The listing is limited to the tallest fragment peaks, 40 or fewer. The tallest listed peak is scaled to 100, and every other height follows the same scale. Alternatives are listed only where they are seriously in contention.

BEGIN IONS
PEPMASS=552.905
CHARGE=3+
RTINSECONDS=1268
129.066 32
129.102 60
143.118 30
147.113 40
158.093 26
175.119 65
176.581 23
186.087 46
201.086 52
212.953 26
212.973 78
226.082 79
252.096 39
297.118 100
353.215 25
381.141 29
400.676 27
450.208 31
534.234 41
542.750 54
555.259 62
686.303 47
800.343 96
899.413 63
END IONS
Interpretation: ENAEEGQVNMENHR
Certainty: probable, 90%
PTMs: none; Chemical formula: C64H101N23O27S; Monoisotopic mass: 1655.6958 Da; Intensity explained: 67%; Bonds covered: 6 of 13; Protein match: CD99 molecule (CD99, A0A3Q1NN33); Taxon: Bos taurus; Order taken from the database: E1-E5, G6-Q7, E11-H13
Peak assignments:
y1-NH3+: 158.093
y1+: 175.119
int(NA): 186.087
int(AE): 201.086
b2-H2O+: 226.082
b3-H2O+: 297.118
y6++: 400.676
y7++: 450.208
y9-NH3++: 534.234
y9++: 542.750
y4+: 555.259
y5+: 686.303
y6+: 800.343
y7+: 899.413

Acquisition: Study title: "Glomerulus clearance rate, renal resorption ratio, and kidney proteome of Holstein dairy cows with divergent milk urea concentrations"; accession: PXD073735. Species: Bos taurus. The sample was digested using trypsin. The experiment used Q Exactive HF as its mass spectrometer.